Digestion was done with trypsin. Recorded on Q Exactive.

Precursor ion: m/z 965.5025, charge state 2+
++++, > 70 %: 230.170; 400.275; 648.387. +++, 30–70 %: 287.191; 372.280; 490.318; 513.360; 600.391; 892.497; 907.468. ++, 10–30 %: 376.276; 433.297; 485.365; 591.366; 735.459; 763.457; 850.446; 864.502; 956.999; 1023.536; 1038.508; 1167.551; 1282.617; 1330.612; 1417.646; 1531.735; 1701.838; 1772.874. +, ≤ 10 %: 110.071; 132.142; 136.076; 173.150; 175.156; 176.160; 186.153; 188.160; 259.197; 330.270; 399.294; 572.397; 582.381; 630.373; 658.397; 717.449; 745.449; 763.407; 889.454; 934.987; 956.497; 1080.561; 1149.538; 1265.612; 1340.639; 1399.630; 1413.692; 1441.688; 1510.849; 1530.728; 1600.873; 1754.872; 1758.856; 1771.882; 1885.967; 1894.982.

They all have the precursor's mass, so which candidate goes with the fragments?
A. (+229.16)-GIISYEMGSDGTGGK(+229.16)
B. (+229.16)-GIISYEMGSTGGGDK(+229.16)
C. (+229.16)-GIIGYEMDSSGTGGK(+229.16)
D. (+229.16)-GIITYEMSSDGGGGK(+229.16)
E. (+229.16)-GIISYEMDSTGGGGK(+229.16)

Option A: (+229.16)-GIISYEMGSDGTGGK(+229.16). Matched b and y ions by option: 22 for A, 17 for B, 11 for C, 8 for D and 16 for E.

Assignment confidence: very high, 99%
Peak identities:
mz,ion
376.276,y1
433.297,y2
490.318,y3
591.366,y4
648.387,y5
763.407,y6
850.446,y7
907.468,y8
1038.508,y9
1167.551,y10
1330.612,y11
1417.646,y12
1530.728,y13
287.191,b1
400.275,b2
513.360,b3
600.391,b4
763.457,b5
892.497,b6
1023.536,b7
1080.561,b8
1282.617,b10
630.373,y5-H2O
889.454,y8-H2O
1149.538,y10-H2O
1399.630,y12-H2O
582.381,b4-H2O
745.449,b5-H2O
259.197,a1
372.280,a2
485.365,a3
572.397,a4
735.459,a5
864.502,a6
956.497,parent-H2O++
136.076,Y immonium
230.170,tag ion